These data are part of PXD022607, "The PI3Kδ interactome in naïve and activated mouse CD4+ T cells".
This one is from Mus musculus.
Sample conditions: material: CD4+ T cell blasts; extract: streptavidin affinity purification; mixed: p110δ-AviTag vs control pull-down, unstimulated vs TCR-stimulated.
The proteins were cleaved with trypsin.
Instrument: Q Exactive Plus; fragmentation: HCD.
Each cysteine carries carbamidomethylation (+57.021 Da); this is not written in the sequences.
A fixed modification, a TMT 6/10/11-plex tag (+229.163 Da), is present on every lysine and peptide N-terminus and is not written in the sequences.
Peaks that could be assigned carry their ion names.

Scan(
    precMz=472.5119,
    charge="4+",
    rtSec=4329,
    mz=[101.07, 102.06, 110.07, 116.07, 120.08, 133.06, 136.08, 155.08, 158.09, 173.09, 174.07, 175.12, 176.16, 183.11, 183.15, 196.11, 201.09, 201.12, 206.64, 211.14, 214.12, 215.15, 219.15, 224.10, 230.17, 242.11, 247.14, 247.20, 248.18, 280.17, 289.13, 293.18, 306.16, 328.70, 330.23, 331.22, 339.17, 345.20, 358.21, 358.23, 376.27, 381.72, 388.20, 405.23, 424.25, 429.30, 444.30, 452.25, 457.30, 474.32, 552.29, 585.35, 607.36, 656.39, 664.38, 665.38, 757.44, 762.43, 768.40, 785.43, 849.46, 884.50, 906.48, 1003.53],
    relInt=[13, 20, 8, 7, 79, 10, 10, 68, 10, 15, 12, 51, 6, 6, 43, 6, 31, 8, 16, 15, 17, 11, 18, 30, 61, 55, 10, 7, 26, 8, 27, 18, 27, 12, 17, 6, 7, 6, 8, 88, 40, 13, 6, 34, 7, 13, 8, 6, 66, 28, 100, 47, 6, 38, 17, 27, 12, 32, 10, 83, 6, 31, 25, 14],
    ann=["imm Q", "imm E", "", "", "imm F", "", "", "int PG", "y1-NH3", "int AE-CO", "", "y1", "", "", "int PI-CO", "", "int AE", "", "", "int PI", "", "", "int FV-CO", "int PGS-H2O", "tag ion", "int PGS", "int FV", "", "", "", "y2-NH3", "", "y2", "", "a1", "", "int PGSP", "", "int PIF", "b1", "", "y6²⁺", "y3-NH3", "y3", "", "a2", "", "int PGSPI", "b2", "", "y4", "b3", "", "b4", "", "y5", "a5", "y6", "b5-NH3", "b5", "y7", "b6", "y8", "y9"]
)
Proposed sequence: QVQAEVPGSPIFVMR 99%
Mods: only the fixed ones | Share of listed intensity explained: 80% | Cleavages seen: 14 of 14 | Taxon: Mus musculus | Neutral mass: 1886.018 Da